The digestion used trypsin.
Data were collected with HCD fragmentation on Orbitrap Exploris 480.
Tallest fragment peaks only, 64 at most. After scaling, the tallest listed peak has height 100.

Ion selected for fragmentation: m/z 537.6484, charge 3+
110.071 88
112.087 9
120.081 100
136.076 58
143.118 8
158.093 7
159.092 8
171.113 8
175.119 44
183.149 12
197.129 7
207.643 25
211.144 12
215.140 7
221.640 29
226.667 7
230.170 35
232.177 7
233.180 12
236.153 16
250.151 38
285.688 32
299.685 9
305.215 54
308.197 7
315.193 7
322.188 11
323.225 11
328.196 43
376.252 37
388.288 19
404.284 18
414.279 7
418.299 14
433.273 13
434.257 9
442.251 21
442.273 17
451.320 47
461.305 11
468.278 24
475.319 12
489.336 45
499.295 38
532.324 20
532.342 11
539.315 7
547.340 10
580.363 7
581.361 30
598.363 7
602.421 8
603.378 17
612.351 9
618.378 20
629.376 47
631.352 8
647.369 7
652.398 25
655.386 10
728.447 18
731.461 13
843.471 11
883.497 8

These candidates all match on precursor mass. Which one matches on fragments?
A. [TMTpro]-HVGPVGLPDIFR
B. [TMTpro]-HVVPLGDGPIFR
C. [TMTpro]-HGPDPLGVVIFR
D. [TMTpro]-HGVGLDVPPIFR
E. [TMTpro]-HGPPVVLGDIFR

Choice D, [TMTpro]-HGVGLDVPPIFR.

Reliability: 99%
Peaks accounted for: Imm-H at 110.07; Imm-R-NH3 at 112.09; Imm-F at 120.08; internal-GL-CO at 143.12; y1-NH3 at 158.09; internal-GL at 171.11; y1 at 175.12; internal-PI-CO at 183.15; internal-VP at 197.13; internal-PI at 211.14; b1²⁺ at 221.64; b2²⁺ at 250.15; b3²⁺ at 299.69; intact tag at 305.22; internal-PPI at 308.20; y5²⁺ at 315.19; y2 at 322.19; b4²⁺ at 328.20; a1 at 414.28; b6²⁺ at 442.25; b1 at 442.27; b2 at 499.30; y4 at 532.32; b3 at 598.36; y5-NH3 at 612.35; y5 at 629.38; b4 at 655.39; y6 at 728.45; y7 at 843.47; b6 at 883.50